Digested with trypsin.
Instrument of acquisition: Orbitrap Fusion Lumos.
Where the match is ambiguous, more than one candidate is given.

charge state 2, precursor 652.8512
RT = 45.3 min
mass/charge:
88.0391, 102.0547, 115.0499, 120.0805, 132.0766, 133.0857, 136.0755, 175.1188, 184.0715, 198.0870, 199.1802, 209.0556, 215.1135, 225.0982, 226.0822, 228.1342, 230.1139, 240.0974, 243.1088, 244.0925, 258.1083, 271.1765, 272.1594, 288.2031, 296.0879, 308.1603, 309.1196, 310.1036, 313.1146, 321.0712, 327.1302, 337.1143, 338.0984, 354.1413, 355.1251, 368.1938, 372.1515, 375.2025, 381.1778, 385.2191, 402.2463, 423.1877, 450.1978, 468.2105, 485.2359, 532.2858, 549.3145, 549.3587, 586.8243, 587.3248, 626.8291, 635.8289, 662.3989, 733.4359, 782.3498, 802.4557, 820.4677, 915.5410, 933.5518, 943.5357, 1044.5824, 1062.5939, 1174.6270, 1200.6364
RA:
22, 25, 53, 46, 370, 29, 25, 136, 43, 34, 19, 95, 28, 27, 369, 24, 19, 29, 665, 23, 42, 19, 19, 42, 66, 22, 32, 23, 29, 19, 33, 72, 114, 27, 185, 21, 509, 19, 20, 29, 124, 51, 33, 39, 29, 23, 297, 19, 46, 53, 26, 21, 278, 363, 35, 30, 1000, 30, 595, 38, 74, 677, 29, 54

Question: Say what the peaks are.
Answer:
| m/z | ion |
|---|---|
| 102.0547 | imm. E |
| 120.0805 | imm. F |
| 175.1188 | y1 |
| 215.1135 | a2 |
| 225.0982 | b2-H2O |
| 226.0822 | b2-NH3 |
| 228.1342 | int. NI |
| 230.1139 | int. QE-CO |
| 240.0974 | int. QE-H2O |
| 243.1088 | b2 |
| 258.1083 | int. QE |
| 271.1765 | y2-NH3 |
| 272.1594 | int. LSA |
| 288.2031 | y2 |
| 354.1413 | b3-H2O |
| 355.1251 | b3-NH3 |
| 372.1515 | b3 |
| 375.2025 | int. LFN |
| 385.2191 | y3-NH3 |
| 402.2463 | y3 |
| 468.2105 | b4-NH3 |
| 485.2359 | b4 |
| 532.2858 | y4-NH3 |
| 549.3145 | y4 |
| 586.8243 | y10-H2O²⁺ |
| 587.3248 | y10-H2O²⁺ isotope |
| 662.3989 | y5 |
| 733.4359 | y6 |
| 802.4557 | y7-H2O |
| 820.4677 | y7 |
| 915.5410 | y8-H2O |
| 933.5518 | y8 |
| 1044.5824 | y9-H2O |
| 1062.5939 | y9 |

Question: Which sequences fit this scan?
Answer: {"NQELSALFNIR": "99%"}

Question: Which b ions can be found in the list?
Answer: b2, b3 and b4.

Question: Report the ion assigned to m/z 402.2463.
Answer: What appears at m/z 402.2463 is y3, namely the last 3 residues (NIR), charge 1+.

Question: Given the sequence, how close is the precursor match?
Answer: The expected m/z is 652.8515, making the error -0.5 ppm.